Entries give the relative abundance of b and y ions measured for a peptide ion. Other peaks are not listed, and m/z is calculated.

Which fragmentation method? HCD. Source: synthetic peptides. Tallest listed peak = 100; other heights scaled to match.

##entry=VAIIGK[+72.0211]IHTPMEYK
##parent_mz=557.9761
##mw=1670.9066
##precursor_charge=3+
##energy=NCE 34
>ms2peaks
147.113 ... 70 y1,
171.113 ... 97 b2,
284.197 ... 30 b3,
310.176 ... 87 y2,
397.281 ... 4 b4,
439.219 ... 11 y3,
453.213 ... 6 y7 2+,
509.755 ... 5 y8 2+,
570.259 ... 9 y4,
609.813 ... 15 y9 2+,
638.324 ... 100 y10 2+,
667.312 ... 95 y5,
694.866 ... 73 y11 2+,
751.408 ... 26 y12 2+,
768.360 ... 56 y6,
786.926 ... 15 y13 2+,
905.419 ... 70 y7,
1018.503 ... 34 y8,
1218.619 ... 7 y9,
1275.640 ... 42 y10,
1388.724 ... 6 y11

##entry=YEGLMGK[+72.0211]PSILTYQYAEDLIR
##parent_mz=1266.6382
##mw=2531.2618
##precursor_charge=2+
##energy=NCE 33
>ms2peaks
175.119 ... 26 y1,
288.203 ... 6 y2,
293.113 ... 12 b2,
350.135 ... 21 b3,
401.287 ... 17 y3,
463.219 ... 5 b4,
879.457 ... 11 y7,
1007.516 ... 9 y8,
1170.579 ... 12 y9,
1271.627 ... 20 y10,
1384.711 ... 23 y11,
1497.795 ... 6 y12,
1681.880 ... 100 y14,
1939.017 ... 15 y16

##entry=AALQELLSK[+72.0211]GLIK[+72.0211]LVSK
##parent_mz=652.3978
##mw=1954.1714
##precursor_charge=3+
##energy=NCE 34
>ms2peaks
143.081 ... 11 b2,
147.113 ... 11 y1,
234.145 ... 38 y2,
256.166 ... 11 b3,
323.710 ... 3 y5 2+,
333.213 ... 27 y3,
380.252 ... 14 y6 2+,
384.224 ... 8 b4,
436.794 ... 2 y7 2+,
446.297 ... 33 y4,
513.267 ... 21 b5,
565.363 ... 10 y9 2+,
608.879 ... 3 y10 2+,
626.351 ... 24 b6,
646.413 ... 83 y5,
739.435 ... 16 b7,
759.497 ... 80 y6,
826.467 ... 6 b8,
872.582 ... 21 y7,
929.603 ... 100 y8,
1083.604 ... 15 b10,
1129.719 ... 11 y9,
1196.688 ... 3 b11,
1216.751 ... 17 y10,
1309.773 ... 3 b12,
1329.835 ... 5 y11

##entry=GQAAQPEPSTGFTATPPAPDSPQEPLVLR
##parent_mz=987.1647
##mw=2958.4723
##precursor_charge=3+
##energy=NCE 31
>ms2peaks
175.119 ... 7 y1,
186.087 ... 10 b2,
257.124 ... 13 b3,
288.203 ... 4 y2,
299.208 ... 1 y5 2+,
328.162 ... 9 b4,
387.271 ... 1 y3,
456.220 ... 9 b5,
476.285 ... 3 y8 2+,
500.355 ... 1 y4,
519.801 ... 1 y9 2+,
553.273 ... 2 b6,
597.408 ... 11 y5,
625.841 ... 8 y11 2+,
661.359 ... 3 y12 2+,
682.315 ... 4 b7,
709.886 ... 2 y13 2+,
726.451 ... 2 y6,
758.412 ... 100 y14 2+,
808.936 ... 1 y15 2+,
854.509 ... 1 y7,
866.400 ... 1 b9,
951.562 ... 7 y8,
967.448 ... 1 b10,
968.512 ... 1 y18 2+,
1024.469 ... 1 b11,
1038.594 ... 14 y9,
1139.589 ... 1 y22 2+,
1153.621 ... 2 y10,
1171.538 ... 1 b12,
1250.674 ... 20 y11,
1272.585 ... 1 b13,
1321.711 ... 3 y12,
1343.623 ... 1 b14,
1418.764 ... 8 y13,
1444.670 ... 3 b15,
1451.733 ... 1 y28 2+,
1515.817 ... 16 y14,
1616.864 ... 1 y15,
1687.901 ... 1 y16

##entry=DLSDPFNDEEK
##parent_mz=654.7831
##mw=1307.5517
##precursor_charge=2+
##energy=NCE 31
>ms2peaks
147.113 ... 66 y1,
229.118 ... 77 b2,
276.155 ... 16 y2,
316.150 ... 20 b3,
405.198 ... 10 y3,
439.698 ... 22 y7 2+,
520.225 ... 14 y4,
528.230 ... 6 b5,
597.270 ... 1 y10 2+,
634.268 ... 25 y5,
675.298 ... 3 b6,
781.336 ... 14 y6,
789.341 ... 7 b7,
878.389 ... 100 y7,
993.416 ... 12 y8,
1080.448 ... 34 y9

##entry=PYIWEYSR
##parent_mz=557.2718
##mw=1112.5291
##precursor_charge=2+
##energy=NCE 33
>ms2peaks
175.119 ... 32 y1,
261.123 ... 90 b2,
262.151 ... 4 y2,
374.207 ... 8 b3,
425.214 ... 21 y3,
554.257 ... 26 y4,
740.336 ... 100 y5,
853.420 ... 99 y6,
1016.484 ... 58 y7

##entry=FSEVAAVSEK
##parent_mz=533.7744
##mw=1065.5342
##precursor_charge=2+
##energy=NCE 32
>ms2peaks
147.113 ... 8 y1,
235.108 ... 7 b2,
267.150 ... 1 y5 2+,
363.187 ... 10 y3,
364.150 ... 2 b3,
460.240 ... 1 y9 2+,
462.256 ... 19 y4,
463.219 ... 1 b4,
533.293 ... 100 y5,
604.330 ... 12 y6,
605.293 ... 1 b6,
703.398 ... 5 y7,
832.441 ... 8 y8,
919.473 ... 7 y9,
920.436 ... 1 b9

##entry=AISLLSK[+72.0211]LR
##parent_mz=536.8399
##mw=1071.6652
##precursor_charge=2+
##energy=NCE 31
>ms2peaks
175.119 ... 15 y1,
185.128 ... 39 b2,
272.160 ... 21 b3,
288.203 ... 7 y2,
344.721 ... 1 y5 2+,
385.245 ... 7 b4,
401.263 ... 1 y6 2+,
488.319 ... 7 y3,
498.329 ... 2 b5,
575.351 ... 60 y4,
688.435 ... 67 y5,
785.477 ... 1 b7,
801.519 ... 17 y6,
888.551 ... 100 y7